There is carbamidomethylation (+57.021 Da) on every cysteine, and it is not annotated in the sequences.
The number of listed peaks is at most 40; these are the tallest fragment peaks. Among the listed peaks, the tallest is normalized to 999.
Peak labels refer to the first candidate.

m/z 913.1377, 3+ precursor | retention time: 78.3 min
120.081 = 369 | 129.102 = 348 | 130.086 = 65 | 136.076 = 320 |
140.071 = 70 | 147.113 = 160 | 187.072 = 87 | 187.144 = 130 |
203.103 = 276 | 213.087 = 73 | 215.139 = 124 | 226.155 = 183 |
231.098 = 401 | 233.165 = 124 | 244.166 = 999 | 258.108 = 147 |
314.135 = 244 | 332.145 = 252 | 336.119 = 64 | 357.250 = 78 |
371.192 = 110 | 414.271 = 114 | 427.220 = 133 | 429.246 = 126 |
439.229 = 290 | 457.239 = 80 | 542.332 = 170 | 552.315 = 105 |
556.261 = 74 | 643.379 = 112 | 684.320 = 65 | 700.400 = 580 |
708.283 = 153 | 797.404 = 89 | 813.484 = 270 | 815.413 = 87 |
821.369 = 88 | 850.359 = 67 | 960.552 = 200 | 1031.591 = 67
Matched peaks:
120.081 F immonium
129.102 y1-H2O
130.086 y1-NH3
136.076 Y immonium
147.113 y1
187.072 DA internal
187.144 TL-CO internal
203.103 a2
213.087 b2-H2O
215.139 TL internal
226.155 y2-H2O
231.098 b2
244.166 y2
258.108 EQ internal
314.135 b3-H2O
332.145 b3
336.119 DGY internal
357.250 y3
371.192 LEQ internal
414.271 y4
427.220 b4-H2O
542.332 y6
556.261 b5-H2O
643.379 y7
684.320 b6-H2O
700.400 y8
797.404 b7-H2O
813.484 y9
815.413 b7
960.552 y10
1031.591 y11
Hits:
- TETLEQLLKEDGYDAAFIGTGAGLPK, probability 0.99
Mods: none; Chemical formula: C122H193N29O42; Calculated mass: 2736.3858 Da; Precursor mass error: +2.0 ppm; Matched intensity: 85%; Bonds covered: 13 of 25; Species: Treponema denticola; Neutral mass: 2736.391 Da

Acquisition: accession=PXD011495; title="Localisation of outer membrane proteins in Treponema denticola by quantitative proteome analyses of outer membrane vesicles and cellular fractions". This one is from Treponema denticola ATCC 35405. Sample conditions: strain: ATCC 35405. Cleavage enzyme: trypsin. Recorded with HCD fragmentation (instrument: Q Exactive).